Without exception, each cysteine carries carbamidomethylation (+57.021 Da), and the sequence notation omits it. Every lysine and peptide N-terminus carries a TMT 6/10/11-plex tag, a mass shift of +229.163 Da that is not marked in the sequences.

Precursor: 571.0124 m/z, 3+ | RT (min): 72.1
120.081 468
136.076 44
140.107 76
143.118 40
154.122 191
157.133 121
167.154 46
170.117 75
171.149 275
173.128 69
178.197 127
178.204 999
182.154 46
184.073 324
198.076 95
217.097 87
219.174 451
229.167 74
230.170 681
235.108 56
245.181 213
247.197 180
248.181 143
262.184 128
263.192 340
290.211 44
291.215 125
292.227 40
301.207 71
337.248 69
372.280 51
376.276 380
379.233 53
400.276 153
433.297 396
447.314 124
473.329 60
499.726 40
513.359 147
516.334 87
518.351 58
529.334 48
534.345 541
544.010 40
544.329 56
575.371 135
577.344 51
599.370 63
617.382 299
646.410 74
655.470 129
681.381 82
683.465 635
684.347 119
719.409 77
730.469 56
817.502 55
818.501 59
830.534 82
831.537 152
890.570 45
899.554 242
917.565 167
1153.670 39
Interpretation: AVLGIFSLM[Oxidation]TGK (firm)
Calculated monoisotopic mass: 1710.0156 Da; Precursor error: -0.1 ppm; Matched intensity: 45%; Cleavages seen: 10 of 11; Source protein: Glutamine-dependent NAD(+) synthetase (Nadsyn1, Q711T7); Position in protein: 453-464; Protein's organism: Mus musculus; Residues whose order the peaks leave open: G4-I5
Peak annotations: y1 (376.28) | y2 (433.30) | y3 (534.35) | y4 (681.38) | b1 (301.21) | b2 (400.28) | b3 (513.36) | b5 (683.47) | b6 (830.53) | b7 (917.57) | y3-H2O (516.33) | y4-CH4SO (617.38) | y5-CH4SO (730.47) | y6-CH4SO (817.50) | b7-H2O (899.55) | a2 (372.28) | a5 (655.47) | imm F (120.08) | intact tag (230.17)

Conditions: Biological source: Mus musculus. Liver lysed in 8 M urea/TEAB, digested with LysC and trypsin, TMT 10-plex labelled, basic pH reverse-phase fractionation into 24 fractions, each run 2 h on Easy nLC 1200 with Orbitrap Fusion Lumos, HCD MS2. Experimental condition: run type: fraction series; material: liver; genotype: Hlcs floxed; time: 24 h fasted; tmt mix: eGFP-injected control and iCre-injected Hlcs liver knockout; fraction: 23. The protease used was trypsin. MS/MS on Orbitrap Fusion Lumos, fragmentation by HCD.